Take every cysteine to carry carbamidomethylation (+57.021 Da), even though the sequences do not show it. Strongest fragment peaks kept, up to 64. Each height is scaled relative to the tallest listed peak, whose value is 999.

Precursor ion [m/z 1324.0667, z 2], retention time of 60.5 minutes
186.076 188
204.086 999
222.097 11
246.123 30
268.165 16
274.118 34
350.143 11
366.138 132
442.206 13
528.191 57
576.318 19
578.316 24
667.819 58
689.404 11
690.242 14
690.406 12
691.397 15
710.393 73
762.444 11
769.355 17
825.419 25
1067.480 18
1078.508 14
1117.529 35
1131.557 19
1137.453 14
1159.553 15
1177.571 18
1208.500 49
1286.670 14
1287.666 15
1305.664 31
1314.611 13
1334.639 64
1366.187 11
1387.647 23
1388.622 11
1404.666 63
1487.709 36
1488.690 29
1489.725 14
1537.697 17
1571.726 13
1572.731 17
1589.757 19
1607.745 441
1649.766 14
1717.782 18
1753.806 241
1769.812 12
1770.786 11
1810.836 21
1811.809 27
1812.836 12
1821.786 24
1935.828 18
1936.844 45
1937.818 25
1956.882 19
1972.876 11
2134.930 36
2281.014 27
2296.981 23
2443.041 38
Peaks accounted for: nothing assigned
Peptide call: none found

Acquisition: The sample comes from Homo sapiens. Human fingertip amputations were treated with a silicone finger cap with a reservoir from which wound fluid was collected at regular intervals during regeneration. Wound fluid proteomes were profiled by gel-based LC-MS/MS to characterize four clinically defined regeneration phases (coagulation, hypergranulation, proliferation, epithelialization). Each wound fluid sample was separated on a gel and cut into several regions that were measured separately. Conditions of this sample: material: wound fluid; clinical group: fingertip amputation wound; treatment: silicone finger cap. Protease for the digest: trypsin. Data acquired on Q Exactive HF.